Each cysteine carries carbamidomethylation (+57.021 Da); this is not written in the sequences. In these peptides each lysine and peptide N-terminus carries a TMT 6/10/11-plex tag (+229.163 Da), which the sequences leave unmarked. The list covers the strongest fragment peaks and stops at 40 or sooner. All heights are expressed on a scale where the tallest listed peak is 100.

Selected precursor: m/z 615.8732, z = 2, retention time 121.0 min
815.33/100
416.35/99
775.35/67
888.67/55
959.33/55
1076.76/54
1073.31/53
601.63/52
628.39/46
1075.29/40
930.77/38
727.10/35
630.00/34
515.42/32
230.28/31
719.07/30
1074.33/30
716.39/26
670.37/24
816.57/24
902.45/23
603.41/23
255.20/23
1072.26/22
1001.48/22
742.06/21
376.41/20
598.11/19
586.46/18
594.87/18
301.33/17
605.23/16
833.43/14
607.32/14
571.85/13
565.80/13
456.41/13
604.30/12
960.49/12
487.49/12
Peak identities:
mz,ion
456.41,y4
603.41,y5
716.39,y6
815.33,y7
930.77,y8
301.33,b1
416.35,b2
515.42,b3
628.39,b4
775.35,b5
888.67,b6
255.20,y2-NH3
586.46,y5-NH3
487.49,a3
Leading candidate: ADVLFIAPR (0.99)
Mods: only the fixed ones; Error: -1.3 ppm; Bonds covered: 6 of 8; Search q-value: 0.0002; Protein: Nicastrin (NCSTN, Q92542); Position in protein: 694-702; Organism: Homo sapiens; Measured neutral mass: 1229.732 Da; Order not fixed by the main ion series: A7-R9

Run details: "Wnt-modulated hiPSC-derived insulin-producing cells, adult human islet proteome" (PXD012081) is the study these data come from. Sample: Homo sapiens. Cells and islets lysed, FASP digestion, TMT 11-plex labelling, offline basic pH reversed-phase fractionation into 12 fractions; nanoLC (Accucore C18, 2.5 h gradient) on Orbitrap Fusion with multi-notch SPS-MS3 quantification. Recorded for this sample: run type: fraction series; material: hiPSC-derived pancreatic endocrine cells and adult pancreatic islets (mixed in TMT pool); extract: basic pH reversed-phase peptide fraction. Enzymatic digestion was performed using trypsin. The fragmentation method was CID, and the measurements were made on Orbitrap Fusion. Fragment masses are of low resolution, good to about 0.5 m/z.